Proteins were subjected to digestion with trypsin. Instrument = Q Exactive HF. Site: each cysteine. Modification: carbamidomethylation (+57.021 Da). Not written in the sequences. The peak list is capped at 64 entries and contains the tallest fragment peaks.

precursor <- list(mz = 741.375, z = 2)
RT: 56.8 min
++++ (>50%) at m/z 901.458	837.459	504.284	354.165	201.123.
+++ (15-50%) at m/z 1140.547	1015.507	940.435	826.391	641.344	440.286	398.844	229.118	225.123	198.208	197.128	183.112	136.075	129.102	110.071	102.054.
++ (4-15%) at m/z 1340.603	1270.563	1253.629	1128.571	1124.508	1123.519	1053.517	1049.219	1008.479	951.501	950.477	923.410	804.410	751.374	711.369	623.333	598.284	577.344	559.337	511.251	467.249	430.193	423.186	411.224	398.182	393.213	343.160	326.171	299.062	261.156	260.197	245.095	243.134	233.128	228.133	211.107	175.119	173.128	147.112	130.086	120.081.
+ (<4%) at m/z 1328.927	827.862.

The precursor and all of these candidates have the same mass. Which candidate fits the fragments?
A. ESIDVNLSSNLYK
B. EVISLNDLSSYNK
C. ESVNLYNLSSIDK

Select B (EVISLNDLSSYNK). b and y ions with a match: 2 for A, 11 for B and 2 for C.

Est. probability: 99%
Ion assignments:
m/z 102.05: a(1)
m/z 129.10: y(1)-H2O
m/z 130.09: y(1)-NH3
m/z 136.08: immonium Y
m/z 147.11: y(1)
m/z 201.12: a(2)
m/z 211.11: b(2)-H2O
m/z 229.12: b(2)
m/z 261.16: y(2)
m/z 343.16: LND internal
m/z 411.22: b(4)-H2O
m/z 430.19: SLND internal
m/z 511.25: y(4)
m/z 598.28: y(5)
m/z 711.37: y(6)
m/z 826.39: y(7)
m/z 923.41: y(8)-NH3
m/z 940.44: y(8)
m/z 1053.52: y(9)
m/z 1123.52: y(10)-NH3
m/z 1140.55: y(10)
m/z 1253.63: y(11)